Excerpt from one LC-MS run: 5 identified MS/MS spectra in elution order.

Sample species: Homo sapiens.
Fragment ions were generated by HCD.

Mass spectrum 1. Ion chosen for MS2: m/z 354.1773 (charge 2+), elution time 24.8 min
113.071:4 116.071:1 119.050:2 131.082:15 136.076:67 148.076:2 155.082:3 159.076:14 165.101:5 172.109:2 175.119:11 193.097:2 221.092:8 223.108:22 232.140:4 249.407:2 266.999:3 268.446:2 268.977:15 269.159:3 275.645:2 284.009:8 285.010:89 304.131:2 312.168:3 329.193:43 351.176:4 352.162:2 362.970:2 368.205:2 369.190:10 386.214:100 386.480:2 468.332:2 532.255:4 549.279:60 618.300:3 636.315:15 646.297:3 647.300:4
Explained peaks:
175.119	y1+ +R
232.140	y2+ +G
329.193	y3+ +P
386.214	y4+ +G
549.279	y5+ +Y
636.315	y6+ +S
159.076	b2+ +AS
312.168	y3-NH3+
368.205	y4-H2O+
369.190	y4-NH3+
532.255	y5-NH3+
618.300	y6-H2O+
304.131	b3-H2O+
131.082	a2+
155.082	GP internal
193.097	YG-CO internal
221.092	YG internal
136.076	immonium Y
Candidate peptides:
  ASYGPGR (0.99)
Bonds covered: 6 of 6 | Source protein: GTPase IMAP family member 4 (GIMAP4, Q9NUV9) | Location: 17-23 | Order not fixed by the main ion series: none

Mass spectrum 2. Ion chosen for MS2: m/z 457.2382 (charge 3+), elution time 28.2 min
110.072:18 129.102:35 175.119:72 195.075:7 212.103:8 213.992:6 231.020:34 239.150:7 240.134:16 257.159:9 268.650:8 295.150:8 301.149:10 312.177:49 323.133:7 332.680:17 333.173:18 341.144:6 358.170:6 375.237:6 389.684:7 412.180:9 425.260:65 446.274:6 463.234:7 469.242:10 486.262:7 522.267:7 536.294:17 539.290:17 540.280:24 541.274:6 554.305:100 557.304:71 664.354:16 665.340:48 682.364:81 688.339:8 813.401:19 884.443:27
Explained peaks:
175.119	y1+ +R
312.177	y2+ +H
425.260	y3+ +L
554.305	y4+ +E
682.364	y5+ +Q
813.401	y6+ +M
884.443	y7+ +A
257.159	b2+ +KQ
486.262	b4+ +TQ
557.304	b5+ +A
688.339	b6+ +M
295.150	y2-NH3+
536.294	y4-H2O+
268.650	y4-H2O++
664.354	y5-H2O+
665.340	y5-NH3+
332.680	y5-H2O++
333.173	y5-NH3++
239.150	b2-H2O+
240.134	b2-NH3+
469.242	b4-NH3+
539.290	b5-H2O+
540.280	b5-NH3+
301.149	TQA internal
358.170	QTQ internal
110.072	immonium H
Candidate peptides:
  KQTQAMQELHR (0.99)
Bonds covered: 8 of 10 | Source protein: GTPase IMAP family member 4 (GIMAP4, Q9NUV9) | Location: 235-245 | Order not fixed by the main ion series: K1-Q2, T3-Q4

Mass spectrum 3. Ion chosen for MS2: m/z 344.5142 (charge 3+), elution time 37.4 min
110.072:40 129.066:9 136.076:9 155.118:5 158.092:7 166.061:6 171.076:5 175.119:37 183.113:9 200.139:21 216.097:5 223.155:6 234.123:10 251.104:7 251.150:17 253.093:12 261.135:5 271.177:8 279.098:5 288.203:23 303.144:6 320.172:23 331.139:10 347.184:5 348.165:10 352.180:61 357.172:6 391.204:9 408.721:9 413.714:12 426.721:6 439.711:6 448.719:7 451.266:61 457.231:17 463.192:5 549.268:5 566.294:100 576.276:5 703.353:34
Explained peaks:
175.119	y1+ +R
288.203	y2+ +L
451.266	y3+ +Y
566.294	y4+ +D
703.353	y5+ +H
352.180	y5++
408.721	y6++ +L
216.097	b2+ +TN
158.092	y1-NH3+
271.177	y2-NH3+
549.268	y4-NH3+
457.231	y7-NH3++
223.155	LH-CO internal
251.104	DY-CO internal
251.150	LH internal
253.093	HD internal
279.098	DY internal
110.072	immonium H
136.076	immonium Y
Candidate peptides:
  TNLHDYLR (0.99)
Bonds covered: 6 of 7 | Source protein: GTPase IMAP family member 4 (GIMAP4, Q9NUV9) | Location: 162-169 | Order not fixed by the main ion series: T1-N2

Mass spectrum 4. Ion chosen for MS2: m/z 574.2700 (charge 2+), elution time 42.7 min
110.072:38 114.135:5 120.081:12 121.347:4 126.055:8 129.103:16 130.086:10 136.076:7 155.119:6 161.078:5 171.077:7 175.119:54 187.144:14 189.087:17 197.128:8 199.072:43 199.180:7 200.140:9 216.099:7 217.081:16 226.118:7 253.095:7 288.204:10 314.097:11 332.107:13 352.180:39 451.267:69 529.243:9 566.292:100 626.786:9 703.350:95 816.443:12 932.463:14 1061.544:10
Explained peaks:
175.119	y1+ +R
288.204	y2+ +L
451.267	y3+ +Y
566.292	y4+ +D
703.350	y5+ +H
352.180	y5++
816.443	y6+ +L
217.081	b2+ +DT
332.107	b3+ +N(deam)
199.072	b2-H2O+
314.097	b3-H2O+
189.087	a2+
253.095	HD internal
529.243	LHDY internal
110.072	immonium H
136.076	immonium Y
Candidate peptides:
  DTN(deam)LHDYLR (0.99)
Bonds covered: 7 of 8 | Source protein: GTPase IMAP family member 4 (GIMAP4, Q9NUV9) | Location: 161-169 | Order not fixed by the main ion series: D1-T2

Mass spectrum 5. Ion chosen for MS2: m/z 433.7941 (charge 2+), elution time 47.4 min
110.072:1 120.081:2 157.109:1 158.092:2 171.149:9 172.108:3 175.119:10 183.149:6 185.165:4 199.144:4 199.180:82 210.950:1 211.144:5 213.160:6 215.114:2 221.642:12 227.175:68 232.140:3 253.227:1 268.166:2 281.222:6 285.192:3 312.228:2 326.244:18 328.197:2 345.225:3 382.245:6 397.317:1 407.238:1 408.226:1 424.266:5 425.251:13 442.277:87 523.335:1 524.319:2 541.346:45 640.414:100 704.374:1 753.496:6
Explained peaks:
175.119	y1+ +R
232.140	y2+ +G
345.225	y3+ +L
442.277	y4+ +P
221.642	y4++
541.346	y5+ +V
640.414	y6+ +V
753.496	y7+ +L
227.175	b2+ +LL
326.244	b3+ +V
157.109	y1-H2O+
158.092	y1-NH3+
215.114	y2-NH3+
328.197	y3-NH3+
424.266	y4-H2O+
425.251	y4-NH3+
524.319	y5-NH3+
199.180	a2+
171.149	VV-CO internal
183.149	PL-CO internal
185.165	LV-CO internal
199.144	VV internal
211.144	PL internal
213.160	LV internal
268.166	PLG internal
312.228	LVV internal
Candidate peptides:
  LLVVPLGR (0.99)
Bonds covered: 7 of 7 | Source protein: GTPase IMAP family member 4 (GIMAP4, Q9NUV9) | Location: 118-125 | Order not fixed by the main ion series: none